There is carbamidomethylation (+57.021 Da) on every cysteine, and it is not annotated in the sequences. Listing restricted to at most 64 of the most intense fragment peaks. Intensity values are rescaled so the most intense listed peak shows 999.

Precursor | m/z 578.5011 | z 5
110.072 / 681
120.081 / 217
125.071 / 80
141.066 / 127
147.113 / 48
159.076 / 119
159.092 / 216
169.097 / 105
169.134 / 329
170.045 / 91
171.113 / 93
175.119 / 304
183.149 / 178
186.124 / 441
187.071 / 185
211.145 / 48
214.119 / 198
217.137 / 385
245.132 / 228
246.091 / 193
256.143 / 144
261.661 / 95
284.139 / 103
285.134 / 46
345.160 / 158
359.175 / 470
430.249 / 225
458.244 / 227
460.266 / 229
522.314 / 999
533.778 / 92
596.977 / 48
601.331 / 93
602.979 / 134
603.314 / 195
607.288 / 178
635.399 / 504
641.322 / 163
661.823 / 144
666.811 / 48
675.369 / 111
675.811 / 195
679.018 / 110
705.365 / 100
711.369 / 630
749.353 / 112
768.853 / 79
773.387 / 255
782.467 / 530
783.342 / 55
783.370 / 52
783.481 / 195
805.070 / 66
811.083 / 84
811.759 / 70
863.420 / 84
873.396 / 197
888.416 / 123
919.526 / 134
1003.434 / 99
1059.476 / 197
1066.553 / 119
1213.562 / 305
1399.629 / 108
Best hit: IMNVIGEPIDERGDITTDHFLPIHR
Estimated confidence: very high, 99%
Calculated monoisotopic mass: 2887.4651 Da
Cleavages seen: 14 of 24
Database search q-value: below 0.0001
Protein match: ATP synthase subunit beta (LOC101261919, A0A3Q7GD18)
Position in protein: 170-194
Protein's organism: Solanum lycopersicum
Precursor neutral mass: 2887.469 Da
Order not shown by the fragments: I1-M2, G6-E7, E11-D14, I15-D18, P22-H24
Assigned peaks: immonium H (110.072), immonium F (120.081), internal GE-CO (159.076), internal IG (171.113), y1 (175.119), internal PI-CO (183.149), internal NV-CO (186.124), internal GE (187.071), internal PI (211.145), internal NV (214.119), a2 (217.137), b2 (245.132), internal MN (246.091), y4 2+ (261.661), internal HF (285.134), internal MNV (345.160), b3 (359.175), a4 (430.249), b4 (458.244), y7 2+ (460.266), y4 (522.314), y15 3+ (602.979), y15 3+ isotope (603.314), y5 (635.399), y16 3+ (641.322), y11 2+ (675.369), y17 3+ (679.018), y18 3+ (711.369), y20 3+ (773.387), y6 (782.467), y21 3+ (811.083), y7 (919.526), y18 2+ (1066.553)

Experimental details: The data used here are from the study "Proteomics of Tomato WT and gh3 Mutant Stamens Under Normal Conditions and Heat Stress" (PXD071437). The sample derives from Solanum lycopersicum. Stamens ground, lysed in SDT buffer, FASP tryptic digestion, nano-UPLC coupled to Q Exactive Plus orbitrap mass spectrometer. Experimental condition: strain: Micro-Tom; material: stamens from 10 mm floral buds. Protease used: trypsin.